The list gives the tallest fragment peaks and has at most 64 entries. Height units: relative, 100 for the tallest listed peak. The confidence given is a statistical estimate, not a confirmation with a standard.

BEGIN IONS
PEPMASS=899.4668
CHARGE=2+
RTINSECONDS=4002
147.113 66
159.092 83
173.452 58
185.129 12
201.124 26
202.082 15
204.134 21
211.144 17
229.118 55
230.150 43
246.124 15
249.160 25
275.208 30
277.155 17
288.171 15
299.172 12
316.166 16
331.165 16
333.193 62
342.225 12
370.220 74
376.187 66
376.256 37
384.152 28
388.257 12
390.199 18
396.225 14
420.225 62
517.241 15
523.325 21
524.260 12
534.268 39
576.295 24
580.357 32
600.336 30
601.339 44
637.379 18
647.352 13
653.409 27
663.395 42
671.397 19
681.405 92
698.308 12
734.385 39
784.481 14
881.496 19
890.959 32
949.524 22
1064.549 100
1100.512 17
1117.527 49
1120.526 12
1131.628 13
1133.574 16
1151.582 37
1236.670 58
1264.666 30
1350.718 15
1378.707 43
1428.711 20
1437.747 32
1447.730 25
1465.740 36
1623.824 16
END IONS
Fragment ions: 147.113 = y1 | 333.193 = y2 | 420.225 = y3 | 534.268 = y4 | 647.352 = y5 | 734.385 = y6 | 1117.527 = y10 | 1428.711 = y13 | 370.220 = b4 | 580.357 = b6 | 681.405 = b7 | 949.524 = b10 | 1064.549 = b11 | 1151.582 = b12 | 576.295 = b12^2+ | 1264.666 = b13 | 1378.707 = b14 | 1465.740 = b15 | 316.166 = y2-NH3 | 517.241 = y4-NH3 | 1100.512 = y10-NH3 | 1623.824 = y15-H2O | 663.395 = b7-H2O | 524.260 = b11-NH3^2+ | 1133.574 = b12-H2O | 1447.730 = b15-H2O | 342.225 = a4 | 653.409 = a7 | 1236.670 = a13 | 1350.718 = a14 | 1437.747 = a15 | 890.959 = prec-NH3^2+ | 201.124 = internal-SL | 202.082 = internal-NS | 211.144 = internal-PL | 384.152 = internal-PGND | 159.092 = immonium W
Candidate peptides:
1) VGGRPLTPGNDSLNSWK	0.99
Mods: none | Elemental formula: C78H124N24O25 | Error: +1.2 ppm | Cleavages seen: 10 of 16 | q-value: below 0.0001 | From protein: Outer membrane autotransporter barrel domain protein (HMPREF0397_0489, D5RBA4) | Residues: 154-170 | Species: Fusobacterium nucleatum | Neutral mass: 1796.919 Da

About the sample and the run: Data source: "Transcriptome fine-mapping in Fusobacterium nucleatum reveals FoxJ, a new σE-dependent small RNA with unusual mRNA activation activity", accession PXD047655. Sample from Fusobacterium nucleatum subsp. nucleatum ATCC 23726. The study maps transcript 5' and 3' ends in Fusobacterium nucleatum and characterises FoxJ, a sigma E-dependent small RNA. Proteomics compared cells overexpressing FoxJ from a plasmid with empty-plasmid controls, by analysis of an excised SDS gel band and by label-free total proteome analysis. Sample conditions: strain: ATCC 23726; material: cells; genome: NZ_CP028109.1. Protein digestion was performed with trypsin. Fragmentation: HCD; instrument: Orbitrap Fusion.